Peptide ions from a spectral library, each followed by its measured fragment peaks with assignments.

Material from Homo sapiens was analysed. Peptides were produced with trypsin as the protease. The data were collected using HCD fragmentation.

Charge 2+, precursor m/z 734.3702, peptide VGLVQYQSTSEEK
113.97[0.014]
129.10[0.046] a2
130.09[0.021] y1-NH3
130.84[0.014]
136.08[0.030] immonium Y
147.11[0.092] y1
157.10[0.057] b2
162.48[0.017]
171.11[0.022] int(GL)
174.84[0.019]
185.17[0.105] int(LV-CO)
210.01[0.022]
211.11[0.026]
213.16[0.032] int(LV)
223.11[0.160]
225.16[0.153]
228.13[0.172] int(VQ)
258.15[0.057] y2-H2O
260.20[0.027]
270.18[1.000] b3
276.16[0.122] y2
292.13[0.040] int(QY)
293.77[0.029]
294.95[0.056]
341.22[0.034] int(LVQ)
341.25[0.255] a4
342.12[0.021]
369.25[0.189] b4
370.25[0.027]
380.23[0.024]
381.21[0.041]
387.19[0.032] y3-H2O
391.21[0.028]
398.24[0.098] int(GLVQ)
403.16[0.050]
405.20[0.034] y3
420.19[0.027] int(QYQ)
492.23[0.127] y4
497.31[0.049] b5
515.22[0.034]
516.19[0.027]
522.72[0.028]
541.24[0.123] y9-H2O++
542.23[0.028]
545.72[0.107]
577.91[0.031]
593.28[0.126] y5
601.25[0.035]
605.79[0.037]
606.28[0.034]
609.77[0.421]
613.75[0.029]
620.33[0.039]
680.31[0.402] y6
707.74[0.080]
721.25[0.035]
791.34[0.146] y7-NH3
808.37[0.277] y7
971.43[0.876] y8
1046.49[0.031]
1081.49[0.082] y9-H2O
1082.46[0.429] y9-NH3
1099.49[0.766] y9
1113.49[0.036]
1198.55[0.306] y10
1368.65[0.043] y12
ID confidence: confident, 99%

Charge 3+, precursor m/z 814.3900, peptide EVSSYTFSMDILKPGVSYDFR
110.07[0.110]
120.08[0.310] immonium F
129.10[0.287]
130.09[0.032]
136.08[0.322] immonium Y
147.11[0.089]
169.10[0.032]
175.12[0.205] y1
183.11[0.227]
183.15[0.124]
187.07[0.028]
191.12[0.038]
199.18[0.031]
201.12[0.545] a2
202.08[0.037]
205.10[0.032]
207.11[0.065] int(FS-CO)
211.11[0.137] b2-H2O
211.14[0.098]
215.14[0.069]
219.11[0.094] y3++
226.12[0.033]
227.10[0.089]
229.12[0.174] b2
233.17[0.113]
235.11[0.061] int(FS)
242.19[0.039] int(LK)
244.17[0.064]
258.14[0.037]
260.20[0.033]
261.16[0.098]
288.20[0.031]
298.14[0.137] b3-H2O
310.21[0.066]
316.15[0.065] b3
322.19[0.503] y2
329.15[0.063]
332.20[0.034]
334.11[0.075] int(SMD)
340.19[0.071]
349.15[0.154]
355.07[0.076]
360.16[0.034] int(MDI)
367.16[0.107]
385.17[0.061] b4-H2O
409.23[0.030]
439.25[0.106]
470.73[0.031] y8++
481.17[0.066] int(FSMD)
526.76[0.032]
530.23[0.033]
560.27[0.059]
593.34[0.065]
601.84[0.060]
648.35[0.088]
649.29[0.032] b6-H2O
668.38[0.037]
677.38[0.034]
677.88[0.057]
685.89[0.037]
686.39[0.069]
687.32[0.094] y5
697.82[0.029]
705.37[0.029] y12++
752.89[0.125]
753.40[0.145]
754.46[0.059]
755.45[0.075]
765.41[0.032]
805.45[0.037]
840.43[0.067]
843.40[0.037] y7
866.95[0.081]
868.45[0.030]
869.48[0.030]
887.94[0.159] y15++
919.35[0.031]
925.46[0.028]
938.47[0.300] y16++
940.45[1.000] y8
972.02[0.137]
979.49[0.079]
997.49[0.029]
1020.00[0.075] y17++
1031.55[0.028]
1052.51[0.235]
1063.53[0.057] y18++
1068.55[0.200] y9
1107.03[0.241] y19++
1128.61[0.037]
1165.61[0.069]
1181.63[0.181] y10
1182.65[0.076]
1183.58[0.033]
1185.66[0.047]
1199.56[0.158]
1294.71[0.061] y11
1384.65[0.035]
1453.78[0.028]
1504.77[0.066]
ID confidence: confident, 99%